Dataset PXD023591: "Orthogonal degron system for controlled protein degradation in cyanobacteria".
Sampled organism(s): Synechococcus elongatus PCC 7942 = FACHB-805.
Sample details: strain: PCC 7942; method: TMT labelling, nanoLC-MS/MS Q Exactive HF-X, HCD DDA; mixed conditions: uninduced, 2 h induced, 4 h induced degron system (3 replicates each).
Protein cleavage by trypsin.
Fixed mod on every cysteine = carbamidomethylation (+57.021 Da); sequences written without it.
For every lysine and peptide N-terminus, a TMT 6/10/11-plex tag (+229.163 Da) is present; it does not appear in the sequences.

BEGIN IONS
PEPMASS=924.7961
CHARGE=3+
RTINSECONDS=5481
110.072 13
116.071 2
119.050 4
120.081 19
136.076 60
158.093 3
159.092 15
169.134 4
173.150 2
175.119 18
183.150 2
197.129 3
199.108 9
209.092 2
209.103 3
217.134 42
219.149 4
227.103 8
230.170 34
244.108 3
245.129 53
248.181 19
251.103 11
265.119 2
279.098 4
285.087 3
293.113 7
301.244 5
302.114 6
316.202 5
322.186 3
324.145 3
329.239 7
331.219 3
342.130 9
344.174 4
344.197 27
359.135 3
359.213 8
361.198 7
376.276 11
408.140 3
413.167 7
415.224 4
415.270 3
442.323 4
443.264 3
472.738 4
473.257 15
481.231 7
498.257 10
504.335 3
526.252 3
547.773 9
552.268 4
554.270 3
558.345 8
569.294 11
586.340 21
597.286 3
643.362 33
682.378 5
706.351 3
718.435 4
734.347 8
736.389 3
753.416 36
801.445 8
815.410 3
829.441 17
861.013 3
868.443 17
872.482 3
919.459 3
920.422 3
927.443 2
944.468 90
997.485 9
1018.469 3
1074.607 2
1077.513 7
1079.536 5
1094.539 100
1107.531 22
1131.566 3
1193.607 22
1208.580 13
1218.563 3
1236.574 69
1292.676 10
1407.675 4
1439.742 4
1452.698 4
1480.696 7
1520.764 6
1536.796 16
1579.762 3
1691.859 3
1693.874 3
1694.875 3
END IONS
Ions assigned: {"immonium H": 110.072, "immonium F": 120.081, "immonium Y": 136.076, "y1-NH3+": 158.093, "immonium W": 159.092, "internal VP-CO": 169.134, "y1+": 175.119, "internal VP": 197.129, "internal EP-CO": 199.108, "internal EP-H2O": 209.092, "internal AH": 209.103, "internal PF-CO": 217.134, "internal EP": 227.103, "tag ion": 230.170, "internal GW": 244.108, "internal PF": 245.129, "internal DY-CO": 251.103, "internal YE-CO": 265.119, "internal DY": 279.098, "internal YE": 293.113, "internal WD": 302.114, "internal LAH": 322.186, "internal HW": 324.145, "a1+": 331.219, "internal PED": 342.130, "y2-NH3+": 344.174, "internal PFV": 344.197, "internal GWD": 359.135, "b1+": 359.213, "y2+": 361.198, "internal DYE": 408.140, "internal PEDA": 413.167, "internal PFVV": 443.264, "b2+": 473.257, "y3-NH3+": 481.231, "y3+": 498.257, "internal PEDAL": 526.252, "y9++": 547.773, "y4-NH3+": 552.268, "a3+": 558.345, "y4+": 569.294, "b3+": 586.340, "internal PEDALA": 597.286, "b4+": 643.362, "y5+": 682.378, "y6-NH3+": 736.389, "y6+": 753.416, "a5+": 801.445, "b5+": 829.441, "y7+": 868.443, "b6-NH3+": 927.443, "b6+": 944.468, "y8+": 997.485, "y9-NH3+": 1077.513, "a7+": 1079.536, "y9+": 1094.539, "b7+": 1107.531, "y10+": 1193.607, "a8+": 1208.580, "b8-H2O+": 1218.563, "b8+": 1236.574, "y11+": 1292.676, "y12+": 1439.742, "a10+": 1452.698, "b10+": 1480.696, "y13+": 1536.796, "b11+": 1579.762}
Likeliest peptide: ENLGWDYEPFVVPEDALAHWR (high, 99%)
Elemental formula: C127[13C]4H183N30[15N]O36 | Calculated monoisotopic mass: 2771.3547 Da | Precursor error: +4.3 ppm | Matched intensity: 88% | Bonds covered: 20 of 20 | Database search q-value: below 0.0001 | Protein: Transketolase (Synpcc7942_0538, Q31QU9) | Location: 282-302 | Species: Synechococcus elongatus | Residues the ladder does not order: none